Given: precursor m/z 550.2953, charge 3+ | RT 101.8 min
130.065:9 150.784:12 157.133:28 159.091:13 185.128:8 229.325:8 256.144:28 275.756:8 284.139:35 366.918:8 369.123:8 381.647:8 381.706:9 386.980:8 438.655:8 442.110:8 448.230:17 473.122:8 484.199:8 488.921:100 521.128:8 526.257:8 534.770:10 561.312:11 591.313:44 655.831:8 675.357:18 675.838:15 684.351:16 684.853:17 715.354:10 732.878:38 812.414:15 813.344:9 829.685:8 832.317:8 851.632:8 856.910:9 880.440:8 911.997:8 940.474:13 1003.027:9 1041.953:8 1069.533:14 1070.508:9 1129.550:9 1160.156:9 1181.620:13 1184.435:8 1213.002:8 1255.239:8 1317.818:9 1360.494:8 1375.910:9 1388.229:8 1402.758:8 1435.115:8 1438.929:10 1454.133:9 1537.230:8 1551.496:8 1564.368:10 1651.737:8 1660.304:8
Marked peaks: 157.133 a2+ | 159.091 imm. W | 185.128 b2+ | 448.230 y3+ | 488.921 y11+++ | 526.257 y8-NH3++ | 534.770 y8++ | 561.312 y4+ | 591.313 y9++ | 675.357 y5+ | 675.838 y10-NH3++ | 684.351 y10++ | 684.853 y10++ 13C | 732.878 y11++ | 812.414 y6+ | 940.474 y7+ | 1181.620 y9+
Ranked matches:
1. ALPWLQQHNIWSR (confidence 99%)
Mods: none
Calculated mass: 1647.8634 Da
Intensity explained: 46%
Stretches of unproven order: A1-L2, W11-R13

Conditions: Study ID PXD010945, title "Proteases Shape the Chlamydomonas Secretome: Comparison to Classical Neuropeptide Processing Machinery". The material is from Chlamydomonas reinhardtii. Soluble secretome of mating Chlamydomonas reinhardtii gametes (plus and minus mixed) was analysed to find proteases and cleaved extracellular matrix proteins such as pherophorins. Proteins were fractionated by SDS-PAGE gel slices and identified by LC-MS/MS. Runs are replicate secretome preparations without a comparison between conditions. Experimental condition: material: soluble secretome of mating gametes; extract: SDS-PAGE gel slice, tryptic digest. The enzyme used for digestion was trypsin. The spectra were recorded on Orbitrap Fusion.